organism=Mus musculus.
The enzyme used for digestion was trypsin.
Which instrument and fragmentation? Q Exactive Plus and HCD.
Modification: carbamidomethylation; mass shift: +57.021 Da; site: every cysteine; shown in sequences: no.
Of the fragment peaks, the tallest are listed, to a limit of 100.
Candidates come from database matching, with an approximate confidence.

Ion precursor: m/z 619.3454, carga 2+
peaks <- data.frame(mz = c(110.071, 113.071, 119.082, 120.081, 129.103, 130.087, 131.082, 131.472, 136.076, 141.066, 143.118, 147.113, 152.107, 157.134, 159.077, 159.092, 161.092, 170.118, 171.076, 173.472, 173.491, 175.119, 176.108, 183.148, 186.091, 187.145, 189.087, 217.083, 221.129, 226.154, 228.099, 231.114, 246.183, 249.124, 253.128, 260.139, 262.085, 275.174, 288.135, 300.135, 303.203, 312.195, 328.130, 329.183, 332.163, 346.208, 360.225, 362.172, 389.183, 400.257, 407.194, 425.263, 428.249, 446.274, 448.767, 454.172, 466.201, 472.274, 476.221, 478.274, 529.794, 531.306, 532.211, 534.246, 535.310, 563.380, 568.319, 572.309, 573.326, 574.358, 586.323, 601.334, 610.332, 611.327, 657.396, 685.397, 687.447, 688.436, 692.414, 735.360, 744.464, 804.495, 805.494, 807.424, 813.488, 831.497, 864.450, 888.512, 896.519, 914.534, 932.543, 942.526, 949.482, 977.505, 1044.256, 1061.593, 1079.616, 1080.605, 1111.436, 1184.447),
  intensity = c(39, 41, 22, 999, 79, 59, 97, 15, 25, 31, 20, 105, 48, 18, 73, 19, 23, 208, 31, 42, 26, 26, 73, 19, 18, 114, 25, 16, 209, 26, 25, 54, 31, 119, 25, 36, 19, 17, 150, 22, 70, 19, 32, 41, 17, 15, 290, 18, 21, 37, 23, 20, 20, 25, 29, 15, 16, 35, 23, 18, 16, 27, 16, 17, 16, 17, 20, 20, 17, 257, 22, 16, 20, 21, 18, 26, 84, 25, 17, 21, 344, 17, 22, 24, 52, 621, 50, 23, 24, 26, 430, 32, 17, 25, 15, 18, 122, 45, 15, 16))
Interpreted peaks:
| m/z | ion |
|---|---|
| 120.081 | immonium F |
| 129.103 | y1-H2O+ |
| 130.087 | y1-NH3+ |
| 131.082 | a2+ |
| 141.066 | b2-H2O+ |
| 147.113 | y1+ |
| 159.077 | b2+ |
| 161.092 | internal TS-CO |
| 171.076 | internal TS-H2O |
| 189.087 | internal TS |
| 221.129 | internal TF-CO |
| 231.114 | internal TF-H2O |
| 246.183 | y2+ |
| 249.124 | internal TF |
| 288.135 | b3-H2O+ |
| 303.203 | y3+ |
| 329.183 | internal K[hydroxyisobutyryl]GG |
| 360.225 | y4+ |
| 389.183 | b4-H2O+ |
| 407.194 | b4+ |
| 428.249 | internal K[hydroxyisobutyryl]GGV |
| 531.306 | y10-H2O++ |
| 574.358 | y5+ |
| 687.447 | y6+ |
| 744.464 | y7+ |
| 813.488 | y8-H2O+ |
| 831.497 | y8+ |
| 914.534 | y9-H2O+ |
| 932.543 | y9+ |
| 1079.616 | y10+ |
Top candidate: GTFTSGLK[hydroxyisobutyryl]GGVK
Chance of being right: 0.90
Modified residues: hydroxyisobutyrylation on K8
Molecular formula: C55H92N14O18
Calculated monoisotopic mass: 1236.6714 Da
Intensity explained: 70%
Cleavages seen: 10 of 11
Organism: Mus musculus
Observed mass: 1236.676 Da
Residues whose order the peaks leave open: G1-T2